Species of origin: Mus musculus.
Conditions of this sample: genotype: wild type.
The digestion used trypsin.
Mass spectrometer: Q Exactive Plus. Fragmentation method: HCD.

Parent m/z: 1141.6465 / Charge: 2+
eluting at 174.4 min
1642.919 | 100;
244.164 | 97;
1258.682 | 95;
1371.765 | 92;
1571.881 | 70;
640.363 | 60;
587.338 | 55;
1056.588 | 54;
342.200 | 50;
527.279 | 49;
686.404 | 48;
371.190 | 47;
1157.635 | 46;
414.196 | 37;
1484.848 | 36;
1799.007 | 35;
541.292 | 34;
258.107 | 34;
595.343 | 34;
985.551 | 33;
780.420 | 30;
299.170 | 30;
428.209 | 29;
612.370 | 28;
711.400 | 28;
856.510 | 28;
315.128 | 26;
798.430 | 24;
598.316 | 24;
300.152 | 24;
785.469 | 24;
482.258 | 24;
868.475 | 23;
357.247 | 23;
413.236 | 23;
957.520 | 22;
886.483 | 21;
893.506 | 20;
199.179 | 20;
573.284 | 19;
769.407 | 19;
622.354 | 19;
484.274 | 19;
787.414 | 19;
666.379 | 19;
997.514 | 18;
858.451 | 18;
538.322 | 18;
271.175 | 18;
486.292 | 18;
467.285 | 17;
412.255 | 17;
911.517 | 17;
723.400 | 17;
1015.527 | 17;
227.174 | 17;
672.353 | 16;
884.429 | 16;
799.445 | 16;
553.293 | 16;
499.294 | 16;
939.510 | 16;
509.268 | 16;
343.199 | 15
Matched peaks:
* 199.179 = a2
* 227.174 = b2
* 244.164 = y2
* 258.107 = int DAA
* 299.170 = int AAGV
* 300.152 = int LDA
* 315.128 = int DAAG
* 342.200 = b3
* 357.247 = y3
* 371.190 = int LDAA
* 413.236 = b4
* 484.274 = b5
* 486.292 = y4
* 541.292 = b6
* 587.338 = y5
* 612.370 = a7
* 622.354 = b7-H2O
* 640.363 = b7
* 686.404 = y6
* 711.400 = b8
* 780.420 = b9-H2O
* 785.469 = y7
* 798.430 = b9
* 856.510 = y8
* 893.506 = b10-H2O
* 911.517 = b10
* 985.551 = y9
* 1056.588 = y10
* 1157.635 = y11
* 1258.682 = y12
* 1371.765 = y13
* 1484.848 = y14
* 1571.881 = y15
* 1642.919 = y16
* 1799.007 = y18
Top hit: LLDAAGVASLLTTAEAVVTEIPK
Confidence in the match: 0.99
Competing matches: nothing close
Modified residues: none
Elemental formula: C102H176N24O34
Precursor error: +0.2 ppm
Explained intensity: 70%
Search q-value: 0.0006
Protein match: 60 kDa heat shock protein, mitochondrial (Hspd1, P63038)
Protein positions: 529-551
Species: Mus musculus
Cleavage: one end was not made by the enzyme
Order not shown by the fragments: P22-K23